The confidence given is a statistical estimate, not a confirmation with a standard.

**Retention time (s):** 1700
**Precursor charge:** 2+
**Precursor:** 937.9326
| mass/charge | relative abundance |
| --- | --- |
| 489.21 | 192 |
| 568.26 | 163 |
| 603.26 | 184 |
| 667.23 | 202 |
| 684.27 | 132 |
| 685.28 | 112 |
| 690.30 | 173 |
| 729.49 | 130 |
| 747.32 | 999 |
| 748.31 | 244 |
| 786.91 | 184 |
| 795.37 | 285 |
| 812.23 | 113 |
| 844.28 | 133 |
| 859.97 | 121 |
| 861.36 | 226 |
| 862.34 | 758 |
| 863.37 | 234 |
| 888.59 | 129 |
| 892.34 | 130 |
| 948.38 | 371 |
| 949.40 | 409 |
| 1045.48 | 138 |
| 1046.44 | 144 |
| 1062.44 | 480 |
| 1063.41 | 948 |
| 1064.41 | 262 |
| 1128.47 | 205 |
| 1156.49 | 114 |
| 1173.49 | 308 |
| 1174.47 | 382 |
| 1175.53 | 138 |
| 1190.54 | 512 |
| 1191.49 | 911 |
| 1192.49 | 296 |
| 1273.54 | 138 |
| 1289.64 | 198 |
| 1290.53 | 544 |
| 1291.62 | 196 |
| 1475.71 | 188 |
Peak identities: 489.21 [y4] | 568.26 [b6-NH3] | 603.26 [y5] | 667.23 [b7-NH3] | 684.27 [b7] | 690.30 [y6] | 747.32 [y7] | 748.31 [y7 iso1] | 795.37 [b8-NH3 or y15++] | 812.23 [b8] | 844.28 [y8-H2O] | 859.97 [y16++] | 862.34 [y8] | 863.37 [y8 iso1] | 888.59 [y17++] | 949.40 [y9] | 1045.48 [y10-H2O] | 1046.44 [y10-NH3] | 1063.41 [y10] | 1064.41 [y10 iso1] | 1128.47 [b11] | 1174.47 [y11-NH3] | 1175.53 [y11-NH3 iso1] | 1191.49 [y11] | 1192.49 [y11 iso1] | 1273.54 [y12-NH3] | 1290.53 [y12] | 1291.62 [y12 iso1] | 1475.71 [y14]
Assignment: VGENGQVQNSN(deam)GSNSNLR [85%]; VGENGQVQN(deam)SNGSNSNLR [10%]
PTMs: deamidation on N11 | Chemical formula: C72H119N27O32 | Error: -0.4 ppm | Share of listed intensity explained: 76% | Bond coverage: 12 of 17 | Order not shown by the fragments: E3-N4, G5-Q6, S15-R18

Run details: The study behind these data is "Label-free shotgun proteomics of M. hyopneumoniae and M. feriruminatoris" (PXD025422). Species in the dataset: Mesomycoplasma hyopneumoniae 232 and Mycoplasma feriruminatoris. Washed cell pellets lysed in urea or SDS (FASP) buffer, reduced, alkylated, digested with Lys-C then trypsin, C18 desalted; nanoLC C18 120 min gradient on LTQ-Orbitrap Velos Pro, positive DDA top-20 CID. Experimental condition: strain: 232; material: cells; medium: Hayflick medium without glucose with 0.5% sodium pyruvate; time: 48 h growth. Digested with trypsin. The instrument was LTQ Orbitrap Velos, and the fragmentation method was CID. Fragment tolerance: 0.5 m/z.